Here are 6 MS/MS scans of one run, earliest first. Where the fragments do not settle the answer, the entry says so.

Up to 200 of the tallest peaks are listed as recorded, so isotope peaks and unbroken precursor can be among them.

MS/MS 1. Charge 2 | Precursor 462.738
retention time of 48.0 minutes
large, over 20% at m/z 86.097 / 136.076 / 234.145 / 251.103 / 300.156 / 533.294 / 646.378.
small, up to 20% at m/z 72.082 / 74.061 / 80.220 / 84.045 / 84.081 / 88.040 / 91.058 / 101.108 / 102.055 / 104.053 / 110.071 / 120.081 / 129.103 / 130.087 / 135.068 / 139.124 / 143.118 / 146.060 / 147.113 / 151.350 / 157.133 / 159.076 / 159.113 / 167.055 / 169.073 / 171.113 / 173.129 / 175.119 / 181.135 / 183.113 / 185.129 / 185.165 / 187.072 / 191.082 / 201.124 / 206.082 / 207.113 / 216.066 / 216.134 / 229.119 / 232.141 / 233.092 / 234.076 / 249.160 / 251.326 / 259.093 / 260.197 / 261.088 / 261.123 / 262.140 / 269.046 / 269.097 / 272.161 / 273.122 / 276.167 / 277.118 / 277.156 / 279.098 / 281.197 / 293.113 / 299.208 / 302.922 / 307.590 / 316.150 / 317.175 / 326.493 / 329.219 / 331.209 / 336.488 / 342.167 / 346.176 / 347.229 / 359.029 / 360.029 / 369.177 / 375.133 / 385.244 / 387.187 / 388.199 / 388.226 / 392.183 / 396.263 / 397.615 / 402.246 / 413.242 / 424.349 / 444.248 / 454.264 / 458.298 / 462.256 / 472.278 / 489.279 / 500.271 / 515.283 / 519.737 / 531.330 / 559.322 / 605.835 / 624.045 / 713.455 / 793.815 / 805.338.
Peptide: DYLADLSK [fairly high]
Mods: none
Cleavages seen: 5 of 7
From protein: Uronate isomerase (uxaC, A0A0B7H3E9)
Peak assignments: y1 +K = 147.113 | y2 +S = 234.145 | y3 +L = 347.229 | y5 +AD = 533.294 | y6 +L = 646.378 | b2 +DY = 279.098 | b3 +L = 392.183 | y1-H2O = 129.103 | y1-NH3 = 130.087 | y2-H2O = 216.134 | y3-H2O = 329.219 | y4-H2O = 444.248 | y5-H2O = 515.283 | b2-H2O = 261.088 | a1 = 88.040 | a2 = 251.103 | int. LA-CO = 157.133 | int. AD-CO = 159.076 | int. LS-CO = 173.129 | int. LS-H2O = 183.113 | int. LA = 185.129 | int. AD = 187.072 | int. LS = 201.124 | int. DL = 229.119 | int. YL-CO = 249.160 | int. YL = 277.156 | int. LAD = 300.156 | int. DLS = 316.150 | int. ADLS = 387.187 | int. LADL = 413.242 | Imm-K-NH3 = 84.081 | Imm-L/I = 86.097 | Imm-K = 101.108 | Imm-Y = 136.076

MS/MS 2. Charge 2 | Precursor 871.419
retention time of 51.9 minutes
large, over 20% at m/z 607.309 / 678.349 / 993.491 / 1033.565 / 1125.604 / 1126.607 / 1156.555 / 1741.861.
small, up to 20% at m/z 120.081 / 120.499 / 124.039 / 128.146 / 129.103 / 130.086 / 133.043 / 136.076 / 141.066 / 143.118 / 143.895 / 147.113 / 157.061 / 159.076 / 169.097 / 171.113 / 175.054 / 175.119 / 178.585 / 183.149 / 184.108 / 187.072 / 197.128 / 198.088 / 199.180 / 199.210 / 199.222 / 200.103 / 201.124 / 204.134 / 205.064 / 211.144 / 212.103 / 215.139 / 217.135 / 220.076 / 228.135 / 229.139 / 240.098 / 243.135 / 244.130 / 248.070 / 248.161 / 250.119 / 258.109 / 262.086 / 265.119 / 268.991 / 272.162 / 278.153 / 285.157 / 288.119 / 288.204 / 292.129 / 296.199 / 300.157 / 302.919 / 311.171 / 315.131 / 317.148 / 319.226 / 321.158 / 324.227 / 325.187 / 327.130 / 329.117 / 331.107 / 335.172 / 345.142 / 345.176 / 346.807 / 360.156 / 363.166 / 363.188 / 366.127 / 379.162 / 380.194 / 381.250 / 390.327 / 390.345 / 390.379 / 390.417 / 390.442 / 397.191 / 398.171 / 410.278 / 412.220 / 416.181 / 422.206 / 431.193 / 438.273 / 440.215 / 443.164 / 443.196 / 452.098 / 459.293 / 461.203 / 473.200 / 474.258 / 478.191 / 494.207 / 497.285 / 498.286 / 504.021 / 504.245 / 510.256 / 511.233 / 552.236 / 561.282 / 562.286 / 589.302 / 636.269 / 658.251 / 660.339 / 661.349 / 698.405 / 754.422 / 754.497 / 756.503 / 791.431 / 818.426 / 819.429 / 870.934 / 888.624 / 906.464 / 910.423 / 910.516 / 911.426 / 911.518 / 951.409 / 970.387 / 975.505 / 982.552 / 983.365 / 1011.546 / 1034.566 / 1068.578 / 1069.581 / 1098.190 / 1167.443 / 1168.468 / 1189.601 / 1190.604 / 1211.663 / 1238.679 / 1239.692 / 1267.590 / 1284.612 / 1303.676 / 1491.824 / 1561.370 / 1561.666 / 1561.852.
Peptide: none found

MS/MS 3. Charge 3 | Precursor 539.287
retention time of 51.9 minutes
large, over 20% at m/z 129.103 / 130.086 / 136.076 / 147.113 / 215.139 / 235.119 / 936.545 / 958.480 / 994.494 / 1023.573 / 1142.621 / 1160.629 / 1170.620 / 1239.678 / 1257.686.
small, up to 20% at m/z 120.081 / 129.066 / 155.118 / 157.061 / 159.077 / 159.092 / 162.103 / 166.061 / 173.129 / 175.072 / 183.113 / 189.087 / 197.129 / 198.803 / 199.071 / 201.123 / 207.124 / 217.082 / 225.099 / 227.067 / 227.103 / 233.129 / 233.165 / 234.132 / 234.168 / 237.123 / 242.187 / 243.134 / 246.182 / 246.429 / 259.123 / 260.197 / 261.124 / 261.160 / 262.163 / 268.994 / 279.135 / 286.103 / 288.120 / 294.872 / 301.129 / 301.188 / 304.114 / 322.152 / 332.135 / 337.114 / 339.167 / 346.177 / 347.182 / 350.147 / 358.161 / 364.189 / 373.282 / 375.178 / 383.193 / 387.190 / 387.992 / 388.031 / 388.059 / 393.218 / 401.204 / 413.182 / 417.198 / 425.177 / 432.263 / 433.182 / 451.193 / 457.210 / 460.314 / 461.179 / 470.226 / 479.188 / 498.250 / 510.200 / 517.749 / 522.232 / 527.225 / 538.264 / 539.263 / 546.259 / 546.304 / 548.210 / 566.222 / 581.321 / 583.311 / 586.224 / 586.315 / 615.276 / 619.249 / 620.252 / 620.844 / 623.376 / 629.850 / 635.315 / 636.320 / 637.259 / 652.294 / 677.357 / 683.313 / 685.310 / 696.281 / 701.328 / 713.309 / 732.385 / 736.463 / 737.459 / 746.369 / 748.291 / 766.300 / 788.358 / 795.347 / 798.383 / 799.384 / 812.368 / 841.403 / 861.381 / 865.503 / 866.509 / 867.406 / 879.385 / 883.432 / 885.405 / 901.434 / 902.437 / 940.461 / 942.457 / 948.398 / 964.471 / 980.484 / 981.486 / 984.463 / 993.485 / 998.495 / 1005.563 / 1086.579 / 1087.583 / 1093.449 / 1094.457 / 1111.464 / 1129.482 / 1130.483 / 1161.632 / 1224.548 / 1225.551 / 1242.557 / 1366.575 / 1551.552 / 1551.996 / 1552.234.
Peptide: LSSELKPEWNWVK [fairly high]
Mods: none
Cleavages seen: 9 of 12
From protein: Ribonuclease H (rnhA, A0A7H8VML9)
Peak assignments: y1 +K = 147.113 | y2 +V = 246.182 | y3 +W = 432.263 | y4 +N = 546.304 | y5 +W = 732.385 | y7 +PE = 958.480 | y8 +K = 1086.579 | b2 +LS = 201.123 | b4 +SE = 417.198 | y1-H2O = 129.103 | y1-NH3 = 130.086 | y7-H2O = 940.461 | b2-H2O = 183.113 | a2 = 173.129 | Imm-W = 159.092 | y8+i = 1087.583
Another precursor seems to contribute: IEDPHSAELYSLIK/3 at m/z 538.95, with b2 = 243.134 | y2 = 260.197 | b3 = 358.161 | y3 = 373.282 | y4 = 460.314 | y5 = 623.376 | y6 = 736.463 | y7 = 865.503 | b8 = 879.385 | y8 = 936.545 | y9 = 1023.573 | y10 = 1160.629 | y11 = 1257.686

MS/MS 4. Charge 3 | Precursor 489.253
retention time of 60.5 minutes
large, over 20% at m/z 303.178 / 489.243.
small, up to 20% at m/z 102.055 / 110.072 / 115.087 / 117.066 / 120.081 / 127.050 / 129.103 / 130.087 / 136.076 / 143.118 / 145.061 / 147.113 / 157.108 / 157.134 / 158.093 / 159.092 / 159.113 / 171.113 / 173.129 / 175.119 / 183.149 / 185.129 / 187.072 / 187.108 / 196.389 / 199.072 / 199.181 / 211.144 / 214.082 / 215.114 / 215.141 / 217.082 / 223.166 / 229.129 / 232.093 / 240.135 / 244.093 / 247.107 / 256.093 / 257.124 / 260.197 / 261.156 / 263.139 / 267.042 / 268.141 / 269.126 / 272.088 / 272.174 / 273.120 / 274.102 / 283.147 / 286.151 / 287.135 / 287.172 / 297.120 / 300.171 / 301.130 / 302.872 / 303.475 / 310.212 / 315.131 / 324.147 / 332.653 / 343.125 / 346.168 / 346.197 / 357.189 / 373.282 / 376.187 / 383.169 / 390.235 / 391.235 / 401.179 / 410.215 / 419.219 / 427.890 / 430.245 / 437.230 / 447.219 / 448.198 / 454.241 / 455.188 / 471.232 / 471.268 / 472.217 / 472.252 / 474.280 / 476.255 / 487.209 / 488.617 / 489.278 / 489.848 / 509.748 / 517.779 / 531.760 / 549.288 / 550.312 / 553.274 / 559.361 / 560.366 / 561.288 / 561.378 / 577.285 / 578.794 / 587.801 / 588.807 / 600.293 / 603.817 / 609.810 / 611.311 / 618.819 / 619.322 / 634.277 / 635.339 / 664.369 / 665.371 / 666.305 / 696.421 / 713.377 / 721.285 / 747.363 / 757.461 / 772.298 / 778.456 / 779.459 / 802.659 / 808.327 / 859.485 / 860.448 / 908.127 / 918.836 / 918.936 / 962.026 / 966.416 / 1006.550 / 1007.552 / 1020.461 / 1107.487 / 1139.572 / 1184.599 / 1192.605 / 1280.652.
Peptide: VSGSEFYHWLLK [fairly high]
Mods: none
Cleavages seen: 8 of 11
From protein: Tetratricopeptide repeat protein (FUT82_04095, A0A0B7GWY1)
Peak assignments: y1 +K = 147.113 | y2 +L = 260.197 | y3 +L = 373.282 | y4 +W = 559.361 | y5 +H = 696.421 | y6 +Y = 859.485 | y6^2 = 430.245 | y7 +F = 1006.550 | b2 +VS = 187.108 | y1-H2O = 129.103 | y1-NH3 = 130.087 | a2 = 159.113 | Imm-E = 102.055 | Imm-H = 110.072 | Imm-F = 120.081 | Imm-Y = 136.076 | Imm-W = 159.092 | y4+i = 560.366 | y7+i = 1007.552

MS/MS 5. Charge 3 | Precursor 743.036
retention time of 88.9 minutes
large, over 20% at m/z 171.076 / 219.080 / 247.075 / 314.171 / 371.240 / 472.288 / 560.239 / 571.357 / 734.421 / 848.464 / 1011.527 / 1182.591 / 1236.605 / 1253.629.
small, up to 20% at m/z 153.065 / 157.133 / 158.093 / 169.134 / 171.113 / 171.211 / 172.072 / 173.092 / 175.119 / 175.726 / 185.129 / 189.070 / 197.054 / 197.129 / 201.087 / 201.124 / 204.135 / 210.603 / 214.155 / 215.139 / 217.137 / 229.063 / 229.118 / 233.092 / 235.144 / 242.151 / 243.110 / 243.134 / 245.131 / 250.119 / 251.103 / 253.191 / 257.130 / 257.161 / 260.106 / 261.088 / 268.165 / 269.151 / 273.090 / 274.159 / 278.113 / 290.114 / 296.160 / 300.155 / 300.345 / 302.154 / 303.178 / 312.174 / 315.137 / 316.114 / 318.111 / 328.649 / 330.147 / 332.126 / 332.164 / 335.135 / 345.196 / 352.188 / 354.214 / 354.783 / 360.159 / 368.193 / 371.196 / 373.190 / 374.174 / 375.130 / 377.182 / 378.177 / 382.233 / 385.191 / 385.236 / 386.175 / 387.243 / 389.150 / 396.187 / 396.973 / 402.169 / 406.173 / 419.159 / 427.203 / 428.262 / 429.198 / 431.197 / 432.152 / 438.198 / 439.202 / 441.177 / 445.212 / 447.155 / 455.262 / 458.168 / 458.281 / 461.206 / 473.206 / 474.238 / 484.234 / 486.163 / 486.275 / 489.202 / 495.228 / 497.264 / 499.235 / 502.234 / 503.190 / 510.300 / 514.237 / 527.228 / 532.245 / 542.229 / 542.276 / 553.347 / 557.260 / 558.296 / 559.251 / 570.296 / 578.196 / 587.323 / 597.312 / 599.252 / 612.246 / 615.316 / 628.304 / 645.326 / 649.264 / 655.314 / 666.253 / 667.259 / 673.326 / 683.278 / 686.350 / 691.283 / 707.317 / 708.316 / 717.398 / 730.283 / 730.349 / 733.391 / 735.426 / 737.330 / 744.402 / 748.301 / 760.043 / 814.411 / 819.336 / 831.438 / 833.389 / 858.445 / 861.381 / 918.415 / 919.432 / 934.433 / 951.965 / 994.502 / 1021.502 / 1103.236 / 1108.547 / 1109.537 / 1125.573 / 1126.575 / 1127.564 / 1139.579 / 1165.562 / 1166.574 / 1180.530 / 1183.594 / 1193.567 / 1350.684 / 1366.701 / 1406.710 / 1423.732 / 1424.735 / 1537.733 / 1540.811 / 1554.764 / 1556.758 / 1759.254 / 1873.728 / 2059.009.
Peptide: unknown

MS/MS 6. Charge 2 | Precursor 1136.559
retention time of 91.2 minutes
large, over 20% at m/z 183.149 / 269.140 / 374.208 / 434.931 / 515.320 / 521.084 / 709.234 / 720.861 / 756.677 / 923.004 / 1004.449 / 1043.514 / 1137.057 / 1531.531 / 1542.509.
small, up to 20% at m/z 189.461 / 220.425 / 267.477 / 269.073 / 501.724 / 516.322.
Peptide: not identified

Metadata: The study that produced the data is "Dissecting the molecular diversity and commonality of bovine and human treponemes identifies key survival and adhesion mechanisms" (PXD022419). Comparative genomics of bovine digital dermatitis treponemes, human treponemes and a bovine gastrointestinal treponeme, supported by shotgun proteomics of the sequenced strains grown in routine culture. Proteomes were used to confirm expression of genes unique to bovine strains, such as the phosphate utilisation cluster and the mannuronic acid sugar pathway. Conditions of this sample: organism: Treponema phagedenis; material: cell pellet. Cleavage enzyme: trypsin. Instrument | Q Exactive.